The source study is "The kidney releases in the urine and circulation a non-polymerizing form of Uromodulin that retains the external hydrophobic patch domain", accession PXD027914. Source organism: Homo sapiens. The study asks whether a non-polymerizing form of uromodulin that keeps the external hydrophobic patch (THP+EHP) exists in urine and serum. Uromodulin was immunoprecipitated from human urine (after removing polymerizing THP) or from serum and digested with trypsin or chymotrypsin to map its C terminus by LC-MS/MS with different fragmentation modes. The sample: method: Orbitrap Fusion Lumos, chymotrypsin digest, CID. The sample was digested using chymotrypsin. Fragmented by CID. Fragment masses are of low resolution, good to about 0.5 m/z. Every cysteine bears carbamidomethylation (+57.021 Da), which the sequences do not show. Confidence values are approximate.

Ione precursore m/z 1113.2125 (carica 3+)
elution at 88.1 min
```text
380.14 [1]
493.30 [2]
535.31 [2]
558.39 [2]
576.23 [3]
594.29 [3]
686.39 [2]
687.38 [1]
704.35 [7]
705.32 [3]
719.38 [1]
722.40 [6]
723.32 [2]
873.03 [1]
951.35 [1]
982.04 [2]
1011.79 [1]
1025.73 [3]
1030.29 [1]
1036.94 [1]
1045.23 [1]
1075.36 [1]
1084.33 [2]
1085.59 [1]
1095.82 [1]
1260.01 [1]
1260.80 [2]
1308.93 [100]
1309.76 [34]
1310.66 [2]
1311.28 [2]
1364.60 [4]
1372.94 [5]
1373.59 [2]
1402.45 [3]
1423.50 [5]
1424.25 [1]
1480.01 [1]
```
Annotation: 535.31 y4; 1025.73 y19++; 1308.93 y25++; 1372.94 y26++; 1423.50 y27++; 380.14 b3; 493.30 b4; 594.29 b5; 722.40 b6; 1402.45 b27++; 576.23 b5-H2O; 704.35 b6-H2O; 723.32 b6 M+1
Best match: SYELTQPPSVSVSPGQTARITCSGDALPKQY
Confidence in the match: high, 90%
Elemental formula: C144H229N39O50S | Calculated mass: 3336.6296 Da | Cleavages seen: 6 of 30 | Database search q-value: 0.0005 | Protein match: Immunoglobulin lambda variable 3-25 (IGLV3-25, P01717) | Position in protein: 20-50 | Organism: Homo sapiens | Observed mass: 3336.616 Da | Peptide ends: one end was not made by the enzyme